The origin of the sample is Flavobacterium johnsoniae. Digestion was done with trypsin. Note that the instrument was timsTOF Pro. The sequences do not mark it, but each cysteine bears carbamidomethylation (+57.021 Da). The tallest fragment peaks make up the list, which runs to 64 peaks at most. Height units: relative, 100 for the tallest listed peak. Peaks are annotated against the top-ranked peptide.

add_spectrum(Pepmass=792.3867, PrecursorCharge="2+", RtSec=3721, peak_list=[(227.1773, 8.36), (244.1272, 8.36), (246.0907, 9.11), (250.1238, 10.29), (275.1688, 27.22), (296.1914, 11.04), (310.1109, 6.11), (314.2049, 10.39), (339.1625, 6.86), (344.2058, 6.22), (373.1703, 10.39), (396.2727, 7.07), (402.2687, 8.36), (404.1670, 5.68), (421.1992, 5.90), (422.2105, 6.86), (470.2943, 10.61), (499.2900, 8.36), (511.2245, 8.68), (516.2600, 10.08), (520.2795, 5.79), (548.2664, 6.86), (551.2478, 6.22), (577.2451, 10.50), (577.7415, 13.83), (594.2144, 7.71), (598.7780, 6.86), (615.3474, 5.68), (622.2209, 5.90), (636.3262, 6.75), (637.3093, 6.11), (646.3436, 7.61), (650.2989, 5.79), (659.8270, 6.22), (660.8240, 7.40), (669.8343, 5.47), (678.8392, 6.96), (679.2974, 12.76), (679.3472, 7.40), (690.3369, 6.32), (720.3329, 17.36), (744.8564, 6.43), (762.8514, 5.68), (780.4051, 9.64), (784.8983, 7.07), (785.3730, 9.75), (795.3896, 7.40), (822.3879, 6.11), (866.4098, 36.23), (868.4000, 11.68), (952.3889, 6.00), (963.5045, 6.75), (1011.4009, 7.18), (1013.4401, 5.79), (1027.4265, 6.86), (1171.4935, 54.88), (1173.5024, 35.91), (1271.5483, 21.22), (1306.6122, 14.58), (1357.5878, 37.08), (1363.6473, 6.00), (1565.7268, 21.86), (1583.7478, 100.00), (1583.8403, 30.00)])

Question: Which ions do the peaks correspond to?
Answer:
b2: 227.1773
internal SVG: 244.1272
y3: 275.1688
b3-H2O: 296.1914
b3: 314.2049
b5: 470.2943
y11-H2O(2+): 577.2451
y11-NH3(2+): 577.7415
y13(2+): 679.2974
y7: 720.3329
y9: 1027.4265
y11: 1171.4935
y13: 1357.5878
precursor: 1583.7478

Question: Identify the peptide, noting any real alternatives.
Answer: ILSVGSCFAENMAGK 99%

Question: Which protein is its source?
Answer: GSCFA domain-containing protein (Fjoh_1897, A5FIN8), residues 22 to 36.

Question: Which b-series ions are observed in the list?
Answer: b2, b3 and b5.